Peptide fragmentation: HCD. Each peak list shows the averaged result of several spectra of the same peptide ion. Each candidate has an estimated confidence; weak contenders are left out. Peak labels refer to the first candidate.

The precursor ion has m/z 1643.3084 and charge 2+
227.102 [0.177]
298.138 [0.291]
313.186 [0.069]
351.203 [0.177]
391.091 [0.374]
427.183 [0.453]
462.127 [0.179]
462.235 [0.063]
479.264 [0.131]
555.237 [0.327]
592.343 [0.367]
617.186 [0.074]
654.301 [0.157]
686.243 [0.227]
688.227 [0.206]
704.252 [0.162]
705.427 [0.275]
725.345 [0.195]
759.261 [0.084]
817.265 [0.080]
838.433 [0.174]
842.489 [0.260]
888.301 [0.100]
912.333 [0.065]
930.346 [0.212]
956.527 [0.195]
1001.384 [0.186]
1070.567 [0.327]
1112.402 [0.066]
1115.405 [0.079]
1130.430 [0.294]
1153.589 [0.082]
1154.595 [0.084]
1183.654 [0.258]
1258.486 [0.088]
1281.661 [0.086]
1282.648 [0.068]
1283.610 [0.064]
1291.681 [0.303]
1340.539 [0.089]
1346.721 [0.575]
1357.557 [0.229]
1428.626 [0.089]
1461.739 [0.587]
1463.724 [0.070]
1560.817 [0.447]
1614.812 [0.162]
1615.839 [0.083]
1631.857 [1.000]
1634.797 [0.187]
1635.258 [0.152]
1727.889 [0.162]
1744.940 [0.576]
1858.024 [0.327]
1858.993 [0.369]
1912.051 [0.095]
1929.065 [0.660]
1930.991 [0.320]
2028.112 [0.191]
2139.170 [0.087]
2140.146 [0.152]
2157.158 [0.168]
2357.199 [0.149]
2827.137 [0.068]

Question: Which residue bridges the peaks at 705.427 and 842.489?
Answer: Difference 137.062, in line with histidine (H) (residue mass 137.059).

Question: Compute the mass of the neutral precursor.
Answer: 3284.602 Da, which is the difference m/z − 1.00728 multiplied by 2.

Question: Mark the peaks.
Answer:
351.203	y(3)
479.264	y(4)
592.343	y(5)
705.427	y(6)
842.489	y(7)
956.527	y(8)
1070.567	y(9)
1183.654	y(10)
1346.721	y(11)
1461.739	y(12)
1560.817	y(13)
1631.857	y(14)
1744.940	y(15)
1858.024	y(16)
1929.065	y(17)
2028.112	y(18)
1291.681	y(23)(2+)
704.252	b(6)
930.346	b(8)
1001.384	b(9)
1130.430	b(10)
1258.486	b(11)
1357.557	b(12)
462.235	y(4)-17
1614.812	y(14)-17
1727.889	y(15)-17
1912.051	y(17)-17
2139.170	y(19)-17
686.243	b(6)-18
912.333	b(8)-18
1112.402	b(10)-18
1340.539	b(12)-17
1634.797	prec-17(2+)
227.102	int. PE
298.138	int. PEA
391.091	int. C[Carbamidomethyl]DD
427.183	int. PEAE
462.127	int. AC[Carbamidomethyl]DD
555.237	int. PEAEQ
654.301	int. PEAEQV
1615.839	y(14)-17+i
2140.146	y(19)-17+i

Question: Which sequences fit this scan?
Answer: ELAC[Carbamidomethyl]DDPEAEQVALLAVDYLNNHLLQGFK (prob. 0.99)

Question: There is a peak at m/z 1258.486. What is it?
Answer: At m/z 1258.486: b(11), corresponding to the first 11 residues (ELACDDPEAEQ), charge 1+.

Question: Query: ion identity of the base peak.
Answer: Ion: y(14). m/z: 1631.857. Corresponds to the last 14 residues (AVDYLNNHLLQGFK), charge 1+.

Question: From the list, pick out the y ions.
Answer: y3, y4, y5, y6, y7, y8, y9, y10, y11, y12, y13, y14, y15, y16, y17, y18 and y23.

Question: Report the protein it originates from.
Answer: Alpha-2-HS-glycoprotein (Ahsg, P29699), residues 29 to 57.